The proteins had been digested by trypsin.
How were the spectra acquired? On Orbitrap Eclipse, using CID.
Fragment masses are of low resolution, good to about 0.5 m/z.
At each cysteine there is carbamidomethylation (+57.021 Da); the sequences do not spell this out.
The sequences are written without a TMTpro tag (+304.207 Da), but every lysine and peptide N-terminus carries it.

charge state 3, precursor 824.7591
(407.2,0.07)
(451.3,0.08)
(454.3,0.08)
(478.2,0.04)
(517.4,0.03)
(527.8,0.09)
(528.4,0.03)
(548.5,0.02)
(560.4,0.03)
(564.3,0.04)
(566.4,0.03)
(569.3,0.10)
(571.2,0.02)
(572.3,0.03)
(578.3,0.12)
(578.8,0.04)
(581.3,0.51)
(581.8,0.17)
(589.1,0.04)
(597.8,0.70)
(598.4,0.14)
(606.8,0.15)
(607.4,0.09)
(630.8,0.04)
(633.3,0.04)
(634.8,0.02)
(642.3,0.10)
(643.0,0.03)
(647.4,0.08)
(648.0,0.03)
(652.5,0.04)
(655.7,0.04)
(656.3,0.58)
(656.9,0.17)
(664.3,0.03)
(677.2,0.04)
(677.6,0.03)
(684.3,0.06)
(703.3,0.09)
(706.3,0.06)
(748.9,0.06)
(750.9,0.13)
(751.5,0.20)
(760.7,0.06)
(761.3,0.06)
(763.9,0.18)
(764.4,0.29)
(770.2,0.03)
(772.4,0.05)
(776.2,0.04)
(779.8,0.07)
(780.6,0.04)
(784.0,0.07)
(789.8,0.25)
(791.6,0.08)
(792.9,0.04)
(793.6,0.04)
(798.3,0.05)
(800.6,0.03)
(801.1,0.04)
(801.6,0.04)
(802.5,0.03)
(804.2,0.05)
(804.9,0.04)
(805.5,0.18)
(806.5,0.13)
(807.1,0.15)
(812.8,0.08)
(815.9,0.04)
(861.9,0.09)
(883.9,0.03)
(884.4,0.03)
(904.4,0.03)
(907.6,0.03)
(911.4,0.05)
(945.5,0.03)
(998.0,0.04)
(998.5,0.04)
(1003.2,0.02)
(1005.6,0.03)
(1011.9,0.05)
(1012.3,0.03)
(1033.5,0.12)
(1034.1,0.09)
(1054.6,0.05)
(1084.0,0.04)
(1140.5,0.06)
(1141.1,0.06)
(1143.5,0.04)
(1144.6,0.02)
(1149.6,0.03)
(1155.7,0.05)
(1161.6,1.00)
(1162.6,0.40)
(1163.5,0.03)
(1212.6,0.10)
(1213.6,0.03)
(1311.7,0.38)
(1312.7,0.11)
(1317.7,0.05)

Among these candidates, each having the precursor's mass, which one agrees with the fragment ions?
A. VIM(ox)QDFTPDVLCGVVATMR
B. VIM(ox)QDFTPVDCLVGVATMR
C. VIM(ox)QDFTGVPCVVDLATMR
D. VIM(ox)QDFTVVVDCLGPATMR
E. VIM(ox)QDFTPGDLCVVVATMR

VIM(ox)QDFTGVPCVVDLATMR, choice C. Tally of matched b and y ions: 9 for A, 10 for B, 17 for C, 10 for D and 11 for E.

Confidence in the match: high
Fragment annotation:
- 407.2: y3
- 478.2: y4
- 517.4: b2
- 527.8: b6^2
- 578.3: b7^2
- 581.3: y10^2
- 606.8: b8^2
- 656.3: b9^2
- 706.3: y6
- 764.4: a4
- 805.5: y7
- 907.6: b5
- 1033.5: b16^2
- 1054.6: b6
- 1155.7: b7
- 1161.6: y10
- 1162.6: y10 M+1
- 1212.6: b8
- 1213.6: b8 M+1
- 1311.7: b9
- 1312.7: b9 M+1
- 1317.7: y12